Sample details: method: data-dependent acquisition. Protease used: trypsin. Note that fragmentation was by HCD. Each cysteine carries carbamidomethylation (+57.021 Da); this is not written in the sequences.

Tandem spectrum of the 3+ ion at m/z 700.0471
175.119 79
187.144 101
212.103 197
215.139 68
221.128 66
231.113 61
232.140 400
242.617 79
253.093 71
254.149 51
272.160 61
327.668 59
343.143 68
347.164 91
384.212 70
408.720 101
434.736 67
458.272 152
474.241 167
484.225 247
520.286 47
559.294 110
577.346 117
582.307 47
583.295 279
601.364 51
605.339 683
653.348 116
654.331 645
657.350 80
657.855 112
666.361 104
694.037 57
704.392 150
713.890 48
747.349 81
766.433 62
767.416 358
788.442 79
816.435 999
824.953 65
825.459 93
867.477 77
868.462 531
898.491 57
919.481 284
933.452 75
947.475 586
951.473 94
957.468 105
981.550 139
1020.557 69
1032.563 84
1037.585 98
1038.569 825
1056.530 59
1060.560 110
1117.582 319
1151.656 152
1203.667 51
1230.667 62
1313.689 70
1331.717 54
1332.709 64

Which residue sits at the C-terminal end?
Arginine (R).

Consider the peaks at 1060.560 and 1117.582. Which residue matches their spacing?
That is a gap of 57.022, so it matches glycine (G) (residue mass 57.021).

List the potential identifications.
RSTIFPNMIGLTIAVHN(deam)GR
Posterior probability: 0.99
Close rivals: none in contention

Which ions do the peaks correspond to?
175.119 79 y1
187.144 101 int(TI-28)
212.103 197 int(PN)
215.139 68 int(TI)
221.128 66 b4-17^2
231.113 61 unknown
232.140 400 y2
242.617 79 y4^2
253.093 71 int(HN(deam))
254.149 51 int(GLT-18)
272.160 61 int(GLT)
327.668 59 y6^2
343.143 68 int(PNM)
347.164 91 y3
384.212 70 y7^2
408.720 101 b7^2
434.736 67 y8^2
458.272 152 b4
474.241 167 b8^2
484.225 247 y4
520.286 47 unknown
559.294 110 b10^2
577.346 117 a5
582.307 47 unknown
583.295 279 y5
601.364 51 unknown
605.339 683 b5
653.348 116 unknown
654.331 645 y6
657.350 80 b12-18^2
657.855 112 b12-18^2 M+1
666.361 104 b12^2
694.037 57 precursor-18^3
704.392 150 unknown
713.890 48 b13-18^2
747.349 81 unknown
766.433 62 unknown
767.416 358 y7
788.442 79 a7
816.435 999 b7
824.953 65 unknown
825.459 93 unknown
867.477 77 b16-18^2
868.462 531 y8
898.491 57 unknown
919.481 284 y17-17^2
933.452 75 unknown
947.475 586 b8
951.473 94 unknown
957.468 105 unknown
981.550 139 y9
1020.557 69 y10-18
1032.563 84 a9
1037.585 98 unknown
1038.569 825 y10
1056.530 59 unknown
1060.560 110 b9
1117.582 319 b10
1151.656 152 y11
1203.667 51 unknown
1230.667 62 b11
1313.689 70 unknown
1331.717 54 b12
1332.709 64 unknown

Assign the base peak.
Ion b7 is the peak at m/z 816.435: the first 7 residues (RSTIFPN), charge 1+.

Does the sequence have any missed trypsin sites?
1 left uncut: after R1.

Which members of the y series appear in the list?
y1, y2, y3, y4, y5, y6, y7, y8, y9, y10 and y11.